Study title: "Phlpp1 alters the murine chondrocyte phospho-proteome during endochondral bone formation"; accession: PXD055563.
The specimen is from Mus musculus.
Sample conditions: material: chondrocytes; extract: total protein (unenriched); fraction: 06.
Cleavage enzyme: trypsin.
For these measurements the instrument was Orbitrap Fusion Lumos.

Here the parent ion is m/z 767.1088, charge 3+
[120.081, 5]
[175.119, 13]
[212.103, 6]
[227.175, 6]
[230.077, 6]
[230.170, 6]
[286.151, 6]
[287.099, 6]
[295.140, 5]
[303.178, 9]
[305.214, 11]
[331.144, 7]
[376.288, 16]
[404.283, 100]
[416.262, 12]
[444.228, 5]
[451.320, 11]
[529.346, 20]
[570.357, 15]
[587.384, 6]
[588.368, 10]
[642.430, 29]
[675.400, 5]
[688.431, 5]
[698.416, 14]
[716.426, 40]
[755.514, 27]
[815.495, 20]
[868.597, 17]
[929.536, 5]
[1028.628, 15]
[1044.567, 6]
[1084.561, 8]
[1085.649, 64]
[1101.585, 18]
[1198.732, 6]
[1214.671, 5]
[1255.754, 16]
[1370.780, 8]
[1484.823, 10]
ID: (+304.21)-VPSQVNDGLGC(+57.02)LIILLQR
ID confidence: 99%
Modifications: a TMTpro tag on the N-terminus and carbamidomethylation on C11 | Calculated monoisotopic mass: 2298.3054 Da | Precursor error: -0.4 ppm | Bonds covered: 16 of 17 | Taxon: Mus musculus | Observed mass: 2298.305 Da | Order not fixed by the main ion series: P2-S3
Matched peaks:
175.119 y1
227.175 internal LI
230.077 internal ND
286.151 y2-NH3
287.099 internal NDG
303.178 y2
305.214 intact tag
331.144 internal LGC(+57.02)
376.288 a1
404.283 b1
416.262 y3
444.228 internal LGC(+57.02)L
529.346 y4
570.357 b3-H2O
588.368 b3
642.430 y5
688.431 a4
698.416 b4-H2O
716.426 b4
755.514 y6
815.495 b5
868.597 y7
929.536 b6
1028.628 y8
1044.567 b7
1084.561 b8-NH3
1085.649 y9
1101.585 b8
1198.732 y10
1214.671 b9
1255.754 y11
1370.780 y12
1484.823 y13